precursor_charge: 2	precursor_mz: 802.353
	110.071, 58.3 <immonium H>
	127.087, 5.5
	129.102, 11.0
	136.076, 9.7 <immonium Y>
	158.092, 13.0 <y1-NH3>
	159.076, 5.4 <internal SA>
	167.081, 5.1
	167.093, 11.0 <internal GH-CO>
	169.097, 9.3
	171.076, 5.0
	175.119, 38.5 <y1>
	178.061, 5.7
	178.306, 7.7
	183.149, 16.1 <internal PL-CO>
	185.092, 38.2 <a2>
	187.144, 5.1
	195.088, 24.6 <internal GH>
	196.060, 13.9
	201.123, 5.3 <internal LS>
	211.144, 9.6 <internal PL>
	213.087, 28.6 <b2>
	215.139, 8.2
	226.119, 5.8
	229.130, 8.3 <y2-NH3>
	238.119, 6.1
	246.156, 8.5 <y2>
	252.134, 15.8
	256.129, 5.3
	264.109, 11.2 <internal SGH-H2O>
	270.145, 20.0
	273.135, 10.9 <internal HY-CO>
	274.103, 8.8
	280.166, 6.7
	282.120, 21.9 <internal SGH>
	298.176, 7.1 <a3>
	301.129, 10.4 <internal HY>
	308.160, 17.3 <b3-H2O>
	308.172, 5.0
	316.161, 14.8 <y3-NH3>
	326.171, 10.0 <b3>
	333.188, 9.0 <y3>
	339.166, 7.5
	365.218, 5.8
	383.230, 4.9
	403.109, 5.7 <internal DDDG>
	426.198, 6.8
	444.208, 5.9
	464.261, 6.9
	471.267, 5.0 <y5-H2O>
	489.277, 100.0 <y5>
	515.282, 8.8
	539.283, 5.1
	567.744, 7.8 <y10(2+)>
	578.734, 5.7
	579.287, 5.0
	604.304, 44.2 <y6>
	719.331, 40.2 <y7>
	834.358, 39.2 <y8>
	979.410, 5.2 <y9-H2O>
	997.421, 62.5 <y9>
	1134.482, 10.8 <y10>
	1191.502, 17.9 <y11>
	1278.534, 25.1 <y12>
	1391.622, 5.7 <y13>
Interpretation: DPLSGHYDDDGVSAR
Confidence: secure, 99%
Competing matches: none found
Calculated monoisotopic mass: 1602.6910 Da | Cleavages seen: 12 of 14 | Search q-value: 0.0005 | Protein: Tyrosinase copper-binding domain-containing protein (O3P69_015327, A0AAW0T3R8) | Organism: Scylla paramamosain | Measured neutral mass: 1602.691 Da | Specificity: one end was not made by the enzyme

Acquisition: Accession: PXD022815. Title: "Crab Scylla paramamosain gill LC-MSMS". Species: Scylla paramamosain. The protein sample was treated with trypsin for digestion. Measured on Orbitrap Fusion Lumos (HCD).